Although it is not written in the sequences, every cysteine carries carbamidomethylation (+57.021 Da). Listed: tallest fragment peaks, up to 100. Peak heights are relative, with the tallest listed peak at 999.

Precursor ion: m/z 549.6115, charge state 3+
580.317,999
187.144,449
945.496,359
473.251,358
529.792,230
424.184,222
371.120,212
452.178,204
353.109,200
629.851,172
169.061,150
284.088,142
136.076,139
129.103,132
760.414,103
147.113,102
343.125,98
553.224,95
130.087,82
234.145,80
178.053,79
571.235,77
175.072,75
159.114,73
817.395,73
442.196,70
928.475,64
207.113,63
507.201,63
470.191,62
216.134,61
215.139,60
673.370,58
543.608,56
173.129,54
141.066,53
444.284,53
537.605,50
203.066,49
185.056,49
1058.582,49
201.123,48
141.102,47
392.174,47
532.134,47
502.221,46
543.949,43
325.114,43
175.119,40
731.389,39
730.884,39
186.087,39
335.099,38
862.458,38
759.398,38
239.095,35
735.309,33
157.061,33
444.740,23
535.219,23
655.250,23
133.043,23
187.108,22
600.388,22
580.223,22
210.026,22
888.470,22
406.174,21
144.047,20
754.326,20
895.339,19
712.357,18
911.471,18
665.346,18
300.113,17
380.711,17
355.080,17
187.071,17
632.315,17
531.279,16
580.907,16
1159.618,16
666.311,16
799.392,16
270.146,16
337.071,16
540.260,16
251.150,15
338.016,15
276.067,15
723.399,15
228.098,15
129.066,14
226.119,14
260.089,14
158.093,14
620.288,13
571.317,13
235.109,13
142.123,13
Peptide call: EGDSVTIGQCRPLSK - 99%
Modified residues: only the fixed ones | Calculated monoisotopic mass: 1645.8094 Da | Mass error: +2.0 ppm | Bond coverage: 13 of 14 | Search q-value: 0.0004
Peak identities:
y1	147.113
y2	234.145
y4	444.284
y5	600.388
y6	760.414
y6^2+	380.711
y7	888.470
y7^2+	444.740
y8	945.496
y8^2+	473.251
y9	1058.582
y9^2+	529.792
y10	1159.618
y10^2+	580.317
y11^2+	629.851
y12^2+	673.370
y13^2+	730.884
y14^2+	759.398
b2	187.071
y1-H2O	129.103
y1-NH3	130.087
y2-H2O	216.134
y8-NH3	928.475
y10-H2O^2+	571.317
b2-H2O	169.061
b3-H2O	284.088
b4-H2O	371.120
b5-H2O	470.191
b6-H2O	571.235
p-H2O^3+	543.608
int(GQ-CO)	158.093
int(SV-CO)	159.114
int(VT-CO)	173.129
int(DS-CO)	175.072
int(DS-H2O)	185.056
int(GQ)	186.087
int(SV)	187.108
int(TI-CO)	187.144
int(VT)	201.123
int(DS)	203.066
int(TI)	215.139
int(GDS)	260.089
int(GQCR)	502.221
Imm-C(cam)	133.043
y13^2+ M+1	731.389

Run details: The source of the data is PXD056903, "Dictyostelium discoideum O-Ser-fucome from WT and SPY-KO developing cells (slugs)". Sampled organism(s): Dictyostelium discoideum. Digestion of the proteins employed trypsin. Setup: Q Exactive Plus, HCD.